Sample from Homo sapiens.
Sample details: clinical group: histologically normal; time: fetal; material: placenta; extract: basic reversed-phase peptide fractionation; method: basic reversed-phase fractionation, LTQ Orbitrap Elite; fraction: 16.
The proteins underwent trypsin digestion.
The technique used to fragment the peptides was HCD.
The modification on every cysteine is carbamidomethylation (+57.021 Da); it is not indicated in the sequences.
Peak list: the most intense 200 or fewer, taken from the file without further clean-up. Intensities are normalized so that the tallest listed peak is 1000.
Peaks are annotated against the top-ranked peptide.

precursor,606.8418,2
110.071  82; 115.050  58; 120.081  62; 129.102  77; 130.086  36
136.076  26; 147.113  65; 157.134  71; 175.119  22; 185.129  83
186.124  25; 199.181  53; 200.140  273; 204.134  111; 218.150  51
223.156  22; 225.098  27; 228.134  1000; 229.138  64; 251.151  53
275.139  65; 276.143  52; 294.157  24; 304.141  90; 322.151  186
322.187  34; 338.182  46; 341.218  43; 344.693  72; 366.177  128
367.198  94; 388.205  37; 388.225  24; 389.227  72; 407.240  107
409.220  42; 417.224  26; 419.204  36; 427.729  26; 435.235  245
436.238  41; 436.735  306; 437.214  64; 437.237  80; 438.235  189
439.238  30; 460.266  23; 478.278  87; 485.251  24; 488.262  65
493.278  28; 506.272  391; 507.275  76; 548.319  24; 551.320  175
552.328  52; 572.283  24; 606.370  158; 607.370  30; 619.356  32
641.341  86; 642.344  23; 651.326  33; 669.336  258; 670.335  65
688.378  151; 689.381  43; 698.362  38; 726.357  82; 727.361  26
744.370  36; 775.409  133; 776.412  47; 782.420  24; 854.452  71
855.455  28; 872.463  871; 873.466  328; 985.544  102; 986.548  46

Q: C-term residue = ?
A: Lysine, i.e. K.

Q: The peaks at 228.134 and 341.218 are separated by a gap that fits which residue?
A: gap=113.084; residue=leucine or isoleucine (L/I); residue mass=113.084

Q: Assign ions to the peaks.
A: 147.11 -> y1 +K | 204.13 -> y2 +G | 367.20 -> y3 +Y | 438.24 -> y4 +A | 551.32 -> y5 +L | 688.38 -> y6 +H | 344.69 -> y6(2+) | 775.41 -> y7 +S | 388.21 -> y7(2+) | 872.46 -> y8 +P | 436.74 -> y8(2+) | 985.54 -> y9 +I | 493.28 -> y9(2+) | 115.05 -> b1 +[+43.0058]-A | 228.13 -> b2 +I | 341.22 -> b3 +I | 388.23 -> b7(2+) | 129.10 -> y1-H2O | 130.09 -> y1-NH3 | 186.12 -> y2-H2O | 854.45 -> y8-H2O | 427.73 -> y8-H2O(2+) | 200.14 -> a2 | 157.13 -> internal-LA-CO | 185.13 -> internal-LA | 223.16 -> internal-HL-CO | 225.10 -> internal-SH | 251.15 -> internal-HL | 304.14 -> internal-PSH-H2O | 322.15 -> internal-PSH | 322.19 -> internal-HLA | 338.18 -> internal-SHL | 409.22 -> internal-SHLA | 435.24 -> internal-IPSH | 485.25 -> internal-HLAY | 506.27 -> internal-PSHLA | 669.34 -> internal-PSHLAY | 110.07 -> immonium H | 136.08 -> immonium Y | 229.14 -> b2+i | 436.24 -> internal-IPSH+i | 437.24 -> y8(2+)+i | 439.24 -> y4+i | 507.28 -> internal-PSHLA+i | 552.33 -> y5+i | 670.34 -> internal-PSHLAY+i | 689.38 -> y6+i | 776.41 -> y7+i | 855.46 -> y8-H2O+i | 873.47 -> y8+i | 986.55 -> y9+i

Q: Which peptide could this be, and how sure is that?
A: [+43.0058]-AIIPSHLAYGK
Confidence: 99%

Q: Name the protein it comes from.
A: Peptidyl-prolyl cis-trans isomerase FKBP11 (FKBP11, Q9NYL4), residues 111 to 121.

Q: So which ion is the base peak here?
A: The ion observed at m/z 228.134 is b2. It represents the first 2 residues (AI), charge 1+.

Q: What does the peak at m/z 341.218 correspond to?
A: At m/z 341.218: b3, corresponding to the first 3 residues (AII), charge 1+.

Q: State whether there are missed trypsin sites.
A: There are none.